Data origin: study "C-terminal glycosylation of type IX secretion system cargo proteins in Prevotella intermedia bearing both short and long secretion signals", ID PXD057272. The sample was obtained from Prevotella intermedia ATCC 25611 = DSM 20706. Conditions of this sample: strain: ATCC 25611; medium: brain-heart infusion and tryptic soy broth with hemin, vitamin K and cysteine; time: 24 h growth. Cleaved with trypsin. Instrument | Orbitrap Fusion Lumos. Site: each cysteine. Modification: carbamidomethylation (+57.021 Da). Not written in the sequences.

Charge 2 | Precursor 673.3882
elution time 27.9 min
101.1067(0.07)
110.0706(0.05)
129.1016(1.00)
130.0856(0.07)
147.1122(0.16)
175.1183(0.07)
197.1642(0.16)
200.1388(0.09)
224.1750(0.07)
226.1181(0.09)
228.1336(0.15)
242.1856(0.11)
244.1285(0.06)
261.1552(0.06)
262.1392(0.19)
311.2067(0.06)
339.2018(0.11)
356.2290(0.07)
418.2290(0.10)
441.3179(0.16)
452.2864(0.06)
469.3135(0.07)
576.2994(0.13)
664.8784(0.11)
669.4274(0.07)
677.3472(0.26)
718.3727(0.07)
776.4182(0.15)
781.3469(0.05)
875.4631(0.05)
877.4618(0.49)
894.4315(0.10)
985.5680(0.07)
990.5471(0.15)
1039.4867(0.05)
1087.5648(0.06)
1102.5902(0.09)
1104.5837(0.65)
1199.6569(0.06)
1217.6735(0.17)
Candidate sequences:
#1 KINITVTGTGVN[Deamidated]K 98%
PTMs: deamidation on N12
Molecular formula: C58H104N16O20
Calculated monoisotopic mass: 1344.7613 Da
Precursor error: +0.4 ppm
Share of listed intensity explained: 84%
Backbone bonds with an ion: 11 of 12
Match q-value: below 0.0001
Protein match: Uncharacterized protein (PI172_0346, A0AAD1F6D8)
Stretches of unproven order: G8-T9
Matched peaks:
101.1067(0.07) <a1+>
110.0706(0.05) <unassigned>
129.1016(1.00) <y1-H2O+>
130.0856(0.07) <y1-NH3+>
147.1122(0.16) <y1+>
175.1183(0.07) <unassigned>
197.1642(0.16) <unassigned>
200.1388(0.09) <IN-CO internal>
224.1750(0.07) <b2-H2O+>
226.1181(0.09) <unassigned>
228.1336(0.15) <IN internal>
242.1856(0.11) <b2+>
244.1285(0.06) <y2-H2O+>
261.1552(0.06) <unassigned>
262.1392(0.19) <y2+>
311.2067(0.06) <unassigned>
339.2018(0.11) <b3-NH3+>
356.2290(0.07) <b3+>
418.2290(0.10) <y4+>
441.3179(0.16) <a4+>
452.2864(0.06) <b4-NH3+>
469.3135(0.07) <b4+>
576.2994(0.13) <y6+>
664.8784(0.11) <p-NH3++>
669.4274(0.07) <b6+>
677.3472(0.26) <y7+>
718.3727(0.07) <unassigned>
776.4182(0.15) <y8+>
781.3469(0.05) <unassigned>
875.4631(0.05) <unassigned>
877.4618(0.49) <y9+>
894.4315(0.10) <unassigned>
985.5680(0.07) <b10+>
990.5471(0.15) <y10+>
1039.4867(0.05) <unassigned>
1087.5648(0.06) <y11-NH3+>
1102.5902(0.09) <unassigned>
1104.5837(0.65) <y11+>
1199.6569(0.06) <b12+>
1217.6735(0.17) <y12+>